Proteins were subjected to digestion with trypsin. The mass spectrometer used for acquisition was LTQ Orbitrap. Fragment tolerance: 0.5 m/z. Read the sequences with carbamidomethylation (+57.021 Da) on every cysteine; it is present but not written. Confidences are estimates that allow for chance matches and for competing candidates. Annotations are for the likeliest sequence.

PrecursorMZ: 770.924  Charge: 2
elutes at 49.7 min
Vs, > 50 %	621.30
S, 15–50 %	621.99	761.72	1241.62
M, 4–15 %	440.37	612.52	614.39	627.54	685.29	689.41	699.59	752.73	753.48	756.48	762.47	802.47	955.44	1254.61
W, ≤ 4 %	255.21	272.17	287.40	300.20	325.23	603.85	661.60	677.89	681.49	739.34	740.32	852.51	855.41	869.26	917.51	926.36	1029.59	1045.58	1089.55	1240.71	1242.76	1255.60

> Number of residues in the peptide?
Number of residues: 13.

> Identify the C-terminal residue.
Lysine (K)

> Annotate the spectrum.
{"272.17": "a2+", "287.40": "y2+", "300.20": "b2+", "612.52": "y11-H2O++", "614.39": "y5-H2O+", "621.30": "y11++", "677.89": "y12++", "689.41": "y6+", "739.34": "b6+", "761.72": "parent-H2O++", "802.47": "y7+", "852.51": "b7+", "917.51": "y8+", "1045.58": "y9+", "1241.62": "y11+", "1242.76": "y11+ isotope", "1254.61": "b11+", "1255.60": "b11+ isotope"}

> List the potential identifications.
#1 WLPVQDLGTEDK(+6)K(+6) | 99%

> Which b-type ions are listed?
b2, b6, b7 and b11.

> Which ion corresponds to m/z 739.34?
mz=739.34; ion=b6+; description=the first 6 residues (WLPVQD), charge 1+

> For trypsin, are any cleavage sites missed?
Zero.

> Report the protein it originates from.
Signal peptidase complex subunit 1 (Spcs1, Q9D958), residues 136 to 148.